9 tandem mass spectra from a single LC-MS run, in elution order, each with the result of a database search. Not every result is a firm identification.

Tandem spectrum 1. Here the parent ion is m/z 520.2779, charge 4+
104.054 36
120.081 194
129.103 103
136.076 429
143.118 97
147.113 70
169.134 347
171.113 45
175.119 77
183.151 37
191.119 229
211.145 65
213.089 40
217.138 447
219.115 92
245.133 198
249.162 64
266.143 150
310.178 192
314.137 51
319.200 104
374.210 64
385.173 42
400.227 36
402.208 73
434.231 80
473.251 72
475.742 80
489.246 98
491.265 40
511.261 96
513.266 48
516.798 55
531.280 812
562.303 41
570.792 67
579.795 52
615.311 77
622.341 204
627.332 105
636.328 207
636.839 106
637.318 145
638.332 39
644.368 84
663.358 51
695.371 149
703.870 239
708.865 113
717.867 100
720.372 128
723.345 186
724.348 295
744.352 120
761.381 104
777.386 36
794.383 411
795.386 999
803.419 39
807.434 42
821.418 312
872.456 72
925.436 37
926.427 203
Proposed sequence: RLESEEKTAGGLYIPDTAK (confidence 99%)
Modified residues: none; Measured neutral mass: 2077.082 Da
Peak identities: y1 147.11, y3 319.20, y4 434.23, y5 531.28, y5 2+ 266.14, y6 644.37, y7 807.43, b5 615.31, b6 744.35, b7 872.46, b11 2+ 579.80, b12 2+ 636.33, b13 2+ 717.87, y1-H2O 129.10, y5-H2O 513.27, y6-NH3 627.33, b3-H2O 2+ 191.12, b11-H2O 2+ 570.79, b13-H2O 2+ 708.87, int. PDT 314.14, int. YIP 374.21, int. PDTA 385.17, imm Y 136.08

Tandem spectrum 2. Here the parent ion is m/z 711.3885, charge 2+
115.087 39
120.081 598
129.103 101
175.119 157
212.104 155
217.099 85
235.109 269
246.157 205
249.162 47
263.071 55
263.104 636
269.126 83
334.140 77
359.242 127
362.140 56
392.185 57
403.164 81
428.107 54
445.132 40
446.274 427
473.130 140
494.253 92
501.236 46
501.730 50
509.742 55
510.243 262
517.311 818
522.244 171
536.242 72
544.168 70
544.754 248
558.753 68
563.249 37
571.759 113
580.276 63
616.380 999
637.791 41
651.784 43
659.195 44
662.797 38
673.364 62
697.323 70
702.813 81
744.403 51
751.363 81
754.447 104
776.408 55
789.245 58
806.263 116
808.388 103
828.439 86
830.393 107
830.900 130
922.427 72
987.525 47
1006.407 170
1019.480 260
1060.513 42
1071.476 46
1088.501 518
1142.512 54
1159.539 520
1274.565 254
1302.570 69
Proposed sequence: YLDYLPVKDPAK (confidence 55%)
Measured neutral mass: 1420.762 Da
Peak identities: y7 754.45, b3 392.19, y1-H2O 129.10, a2 249.16

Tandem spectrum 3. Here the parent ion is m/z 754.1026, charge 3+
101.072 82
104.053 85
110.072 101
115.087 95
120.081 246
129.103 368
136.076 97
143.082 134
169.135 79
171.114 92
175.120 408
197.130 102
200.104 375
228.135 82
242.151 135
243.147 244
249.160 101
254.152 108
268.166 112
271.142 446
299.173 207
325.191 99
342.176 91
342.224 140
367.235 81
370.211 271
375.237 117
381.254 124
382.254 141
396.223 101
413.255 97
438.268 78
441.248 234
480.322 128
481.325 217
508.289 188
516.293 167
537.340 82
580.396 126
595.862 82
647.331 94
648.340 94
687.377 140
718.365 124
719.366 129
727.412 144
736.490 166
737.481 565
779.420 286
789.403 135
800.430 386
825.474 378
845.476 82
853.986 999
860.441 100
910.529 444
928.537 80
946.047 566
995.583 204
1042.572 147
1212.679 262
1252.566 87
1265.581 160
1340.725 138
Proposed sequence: AAGAVAIGPVLQGLNKPVNDLSR (confidence 99%)
Modified residues: none; Measured neutral mass: 2259.286 Da
Peak identities: y1 175.12, y3 375.24, y7 800.43, y9 1042.57, y11 1212.68, y12 1340.73, y13 2+ 727.41, y15 2+ 825.47, y16 2+ 853.99, y17 2+ 910.53, y18 2+ 946.05, y19 2+ 995.58, b2 143.08, b3 200.10, b4 271.14, b5 370.21, b6 441.25, y16-NH3 2+ 845.48, a2 115.09, a4 243.15, a6 413.26, int. PV-CO 169.14, int. AV 171.11, int. PV 197.13, int. LN 228.14, int. LQ 242.15, int. GPV 254.15, int. IGP 268.17, int. LQG 299.17, int. IGPV 367.24, imm Q 101.07
Likely co-fragmented peptide: HSVALPDDESEAFAAAMGGVQR (3+, m/z 753.36): b5 508.29, y5 516.29, y6 647.33, y7 718.37, y8 789.40, y9 860.44

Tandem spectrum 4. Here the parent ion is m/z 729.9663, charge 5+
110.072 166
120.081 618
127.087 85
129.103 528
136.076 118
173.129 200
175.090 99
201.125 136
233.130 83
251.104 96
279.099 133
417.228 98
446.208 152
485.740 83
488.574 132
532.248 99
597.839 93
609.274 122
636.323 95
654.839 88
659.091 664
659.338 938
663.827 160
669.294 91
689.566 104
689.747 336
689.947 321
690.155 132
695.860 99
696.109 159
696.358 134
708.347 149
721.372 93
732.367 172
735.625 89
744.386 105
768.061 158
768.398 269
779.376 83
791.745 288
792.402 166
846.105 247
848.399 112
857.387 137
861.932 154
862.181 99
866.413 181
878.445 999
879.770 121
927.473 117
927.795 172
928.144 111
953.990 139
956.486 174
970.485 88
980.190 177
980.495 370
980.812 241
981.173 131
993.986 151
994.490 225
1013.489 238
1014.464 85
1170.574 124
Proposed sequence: AMKDYVASFPYAAIARDQLAHGVAELSTHDNQR (confidence 99%)
Modified residues: none; Measured neutral mass: 3644.795 Da
Peak identities: y3 417.23, y4 532.25, y5 669.29, y7 857.39, y8 970.49, y8 2+ 485.74, y10 1170.57, y12 2+ 663.83, y13 2+ 732.37, y13 3+ 488.57, y20 3+ 744.39, y21 3+ 768.06, y22 3+ 791.75, y23 3+ 846.11, y25 3+ 927.47, y26 3+ 956.49, b4 446.21, b5 609.27, b6 708.35, b7 779.38, b8 866.41, b9 1013.49, b16 2+ 878.45, b8-H2O 848.40, a2 175.09, int. LS-CO 173.13, int. LS 201.13, int. DY-CO 251.10, int. DY 279.10, imm H 110.07, imm F 120.08, imm Y 136.08, y21 3+ 13C 768.40

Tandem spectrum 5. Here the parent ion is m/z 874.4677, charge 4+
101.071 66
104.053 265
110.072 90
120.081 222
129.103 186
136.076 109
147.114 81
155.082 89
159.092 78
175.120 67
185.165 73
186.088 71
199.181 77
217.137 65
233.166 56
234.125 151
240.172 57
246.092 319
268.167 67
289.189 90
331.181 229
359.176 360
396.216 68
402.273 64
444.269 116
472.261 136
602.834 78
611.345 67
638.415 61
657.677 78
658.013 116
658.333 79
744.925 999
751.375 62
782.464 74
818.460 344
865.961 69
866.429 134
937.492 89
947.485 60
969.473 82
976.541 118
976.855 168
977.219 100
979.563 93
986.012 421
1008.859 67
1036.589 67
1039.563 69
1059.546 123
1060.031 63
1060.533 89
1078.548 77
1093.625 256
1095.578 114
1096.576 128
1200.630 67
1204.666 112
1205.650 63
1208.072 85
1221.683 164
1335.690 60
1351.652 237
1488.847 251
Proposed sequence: GGMILSTEDNGKTLNSQIFPGIQGGPLMHVIAAK (confidence 90%)
Modified residues: none; Measured neutral mass: 3493.842 Da
Peak identities: y1 147.11, y3 289.19, y4 402.27, y11 1093.63, y12 1221.68, y12 2+ 611.35, y15 1488.85, y15 2+ 744.93, y16 2+ 818.46, y20 2+ 1039.56, b3 246.09, b4 359.18, b5 472.26, y1-H2O 129.10, y12-NH3 1204.67, y12-NH3 2+ 602.83, a4 331.18, a5 444.27, int. PG 155.08, int. QG 186.09, int. PGI 268.17, imm Q 101.07, imm M 104.05, imm H 110.07, imm F 120.08

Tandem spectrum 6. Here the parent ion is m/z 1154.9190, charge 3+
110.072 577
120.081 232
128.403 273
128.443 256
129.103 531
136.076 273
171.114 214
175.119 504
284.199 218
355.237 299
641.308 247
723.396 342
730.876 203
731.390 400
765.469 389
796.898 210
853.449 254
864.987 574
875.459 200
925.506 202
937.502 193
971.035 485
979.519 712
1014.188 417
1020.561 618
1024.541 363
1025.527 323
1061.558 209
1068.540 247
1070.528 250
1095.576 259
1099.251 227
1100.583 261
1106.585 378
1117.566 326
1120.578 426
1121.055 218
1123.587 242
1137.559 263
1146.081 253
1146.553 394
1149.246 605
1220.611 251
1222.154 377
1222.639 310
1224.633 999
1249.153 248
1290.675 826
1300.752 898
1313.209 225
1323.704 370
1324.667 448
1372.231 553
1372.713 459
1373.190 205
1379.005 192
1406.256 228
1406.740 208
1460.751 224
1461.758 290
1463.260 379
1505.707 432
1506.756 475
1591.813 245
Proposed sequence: NFGSW(+15.99)LYHEILEPGVLMHVAESGDKVYTVR (confidence 75%); NFGSWLYH(+15.99)EILEPGVLMHVAESGDKVYTVR (confidence 15%)
These differ only in where the modification sits.
Measured neutral mass: 3461.735 Da
Peak identities, taking the likeliest candidate: y1 175.12, y6 765.47, y8 937.50, y9 1024.54, y11 1224.63, y12 1323.70, y13 1460.75, y13 2+ 730.88, y14 1591.81, y18 2+ 979.52, y20 2+ 1100.58, b12 1505.71, b18 2+ 1070.53, b20-H2O 2+ 1146.55, p-NH3 3+ 1149.25, imm H 110.07, imm F 120.08, imm Y 136.08, y13 13C 1461.76

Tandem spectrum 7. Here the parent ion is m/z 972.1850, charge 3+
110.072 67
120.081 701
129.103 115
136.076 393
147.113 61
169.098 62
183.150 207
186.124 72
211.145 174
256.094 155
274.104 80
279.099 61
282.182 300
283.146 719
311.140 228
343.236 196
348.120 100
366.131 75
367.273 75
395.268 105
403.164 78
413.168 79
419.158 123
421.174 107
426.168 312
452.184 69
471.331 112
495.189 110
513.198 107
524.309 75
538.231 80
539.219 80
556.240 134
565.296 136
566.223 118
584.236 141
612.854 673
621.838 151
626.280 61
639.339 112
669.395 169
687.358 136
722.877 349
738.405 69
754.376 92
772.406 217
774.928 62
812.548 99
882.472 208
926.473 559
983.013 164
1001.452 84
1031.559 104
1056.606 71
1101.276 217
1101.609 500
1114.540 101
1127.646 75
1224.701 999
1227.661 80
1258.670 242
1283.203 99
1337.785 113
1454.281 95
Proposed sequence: LYRPFSVEHLMAVLPASADTITVLDR (confidence 60%)
Measured neutral mass: 2913.533 Da
Peak identities: y12 1258.67, b9 2+ 565.30, b10 2+ 621.84, b11 2+ 687.36, b12 2+ 722.88, b13 2+ 772.41, int. SAD-H2O 256.09, int. SAD 274.10, int. LPA 282.18, imm H 110.07, imm F 120.08, imm Y 136.08
Likely co-fragmented peptide: FYDSAPLAIEDVLNGRIDAAGMDILPAEDAAAKKPVK (4+, m/z 972.01): y1 147.11, b2 311.14, y3 343.24, b3 426.17, y4 471.33, b4 513.20, b5 584.24, y10 1056.61, y11 1127.65, y12 1224.70, y13 1337.79

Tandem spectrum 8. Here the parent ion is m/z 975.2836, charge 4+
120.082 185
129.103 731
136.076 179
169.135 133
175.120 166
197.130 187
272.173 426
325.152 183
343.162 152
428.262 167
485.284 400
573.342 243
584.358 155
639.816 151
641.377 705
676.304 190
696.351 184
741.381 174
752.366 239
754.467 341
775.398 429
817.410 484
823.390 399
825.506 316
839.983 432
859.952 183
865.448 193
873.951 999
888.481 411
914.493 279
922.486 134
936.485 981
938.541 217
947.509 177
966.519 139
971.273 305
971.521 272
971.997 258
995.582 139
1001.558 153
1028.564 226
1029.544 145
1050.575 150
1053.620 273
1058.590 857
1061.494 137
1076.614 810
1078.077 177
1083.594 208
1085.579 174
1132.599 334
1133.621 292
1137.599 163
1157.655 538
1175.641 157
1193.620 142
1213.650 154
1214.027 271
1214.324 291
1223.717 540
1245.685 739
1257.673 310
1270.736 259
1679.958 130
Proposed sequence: KMDLYGDGREIINQLPVINSENKLVGILSDGDILR (confidence 99%)
Modified residues: none; Measured neutral mass: 3897.105 Da
Peak identities: y1 175.12, y5 573.34, y7 775.40, y8 888.48, y9 1001.56, y10 1058.59, y11 1157.66, y12 1270.74, y20 2+ 1076.61, y31 3+ 1137.60, y33 3+ 1213.65, b11 2+ 639.82, b12 2+ 696.35, b14 2+ 817.41, b15 2+ 873.95, b16 2+ 922.49, b17 2+ 972.00, b18 2+ 1028.56, b19 2+ 1085.58, b21 2+ 1193.62, b24 3+ 914.49, b25 3+ 947.51, b26 3+ 966.52, y23-NH3 2+ 1245.69, b15-NH3 2+ 865.45, int. PV-CO 169.14, int. PV 197.13, imm Y 136.08

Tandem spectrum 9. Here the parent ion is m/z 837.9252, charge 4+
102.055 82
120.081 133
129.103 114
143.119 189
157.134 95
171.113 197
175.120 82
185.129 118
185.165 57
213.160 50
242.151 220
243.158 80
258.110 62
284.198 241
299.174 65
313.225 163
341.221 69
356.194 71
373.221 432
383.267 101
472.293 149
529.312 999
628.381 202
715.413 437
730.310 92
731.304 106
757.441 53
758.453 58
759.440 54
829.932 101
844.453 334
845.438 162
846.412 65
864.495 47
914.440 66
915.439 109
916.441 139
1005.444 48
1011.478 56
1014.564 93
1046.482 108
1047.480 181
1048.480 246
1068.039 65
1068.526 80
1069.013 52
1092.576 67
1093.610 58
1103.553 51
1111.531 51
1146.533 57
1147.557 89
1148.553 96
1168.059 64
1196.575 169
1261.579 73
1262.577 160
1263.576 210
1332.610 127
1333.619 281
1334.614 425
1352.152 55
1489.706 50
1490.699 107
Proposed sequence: AVIVYDTMWHSTEKMASAIAEGLESVGVPTR (confidence 99%)
Modified residues: none; Measured neutral mass: 3347.672 Da
Peak identities: y1 175.12, y3 373.22, y4 472.29, y5 529.31, y6 628.38, y7 715.41, y8 844.45, y10 1014.56, b2 171.11, b3 284.20, b4 383.27, b18 2+ 1011.48, b20 2+ 1103.55, b21 2+ 1168.06, b22 2+ 1196.58, y3-NH3 356.19, b25-H2O 2+ 1352.15, a2 143.12, int. AI-CO 157.13, int. AI 185.13, int. VI-CO 185.17, int. VI 213.16, int. AEG 258.11, imm E 102.06

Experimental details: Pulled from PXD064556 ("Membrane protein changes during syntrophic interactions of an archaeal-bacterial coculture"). Organisms in this study: Nitratidesulfovibrio vulgaris str. Hildenborough and Methanococcus maripaludis S2. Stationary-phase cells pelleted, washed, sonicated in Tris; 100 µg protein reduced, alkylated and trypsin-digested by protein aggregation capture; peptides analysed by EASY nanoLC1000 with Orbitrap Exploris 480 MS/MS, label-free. The sample: material: whole cells; medium: CCMA medium, anaerobic, 37 °C; time: stationary phase. enzyme=trypsin. Tandem mass spectra were obtained on Orbitrap Exploris 480 by means of HCD fragmentation.